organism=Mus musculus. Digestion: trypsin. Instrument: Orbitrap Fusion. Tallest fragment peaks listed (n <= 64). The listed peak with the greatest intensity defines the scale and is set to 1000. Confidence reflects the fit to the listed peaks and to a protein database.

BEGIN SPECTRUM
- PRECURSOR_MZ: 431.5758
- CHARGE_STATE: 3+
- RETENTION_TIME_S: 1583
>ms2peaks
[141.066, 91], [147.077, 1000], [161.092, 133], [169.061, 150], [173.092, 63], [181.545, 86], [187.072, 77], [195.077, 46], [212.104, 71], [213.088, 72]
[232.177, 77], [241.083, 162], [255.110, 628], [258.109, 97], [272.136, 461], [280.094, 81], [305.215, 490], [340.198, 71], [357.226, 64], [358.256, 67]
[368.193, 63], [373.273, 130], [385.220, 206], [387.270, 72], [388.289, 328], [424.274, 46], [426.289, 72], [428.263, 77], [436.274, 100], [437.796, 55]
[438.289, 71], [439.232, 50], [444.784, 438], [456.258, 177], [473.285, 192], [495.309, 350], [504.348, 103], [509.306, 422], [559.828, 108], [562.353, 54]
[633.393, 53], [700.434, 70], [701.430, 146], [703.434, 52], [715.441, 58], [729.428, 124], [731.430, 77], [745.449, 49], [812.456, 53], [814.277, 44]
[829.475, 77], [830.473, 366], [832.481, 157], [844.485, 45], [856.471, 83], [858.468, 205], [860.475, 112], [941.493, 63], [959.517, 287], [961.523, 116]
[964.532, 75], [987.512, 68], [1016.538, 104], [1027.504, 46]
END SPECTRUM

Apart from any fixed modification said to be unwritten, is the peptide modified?
Yes, a TMTpro tag on K5.

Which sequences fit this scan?
DRIAK(tmtpro)EEGA
Confidence: 0.99
Could also be: n/a

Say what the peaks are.
147.077: y(2)
255.110: b(2)-NH3
258.109: y(3)-H2O
272.136: b(2)
305.215: tag ion
357.226: a(3)
368.193: b(3)-NH3
385.220: b(3)
428.263: a(4)
436.274: b(5)-NH3(2+)
439.232: b(4)-NH3
444.784: b(5)(2+)
456.258: b(4)
509.306: b(6)(2+)
633.393: internal-AK(tmtpro)E

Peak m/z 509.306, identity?
For m/z 509.306, the assignment is b(6)(2+): the first 6 residues (DRIAKE), charge 2+.

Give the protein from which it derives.
Large ribosomal subunit protein uL3 (Rpl3, P27659), residues 395 to 403.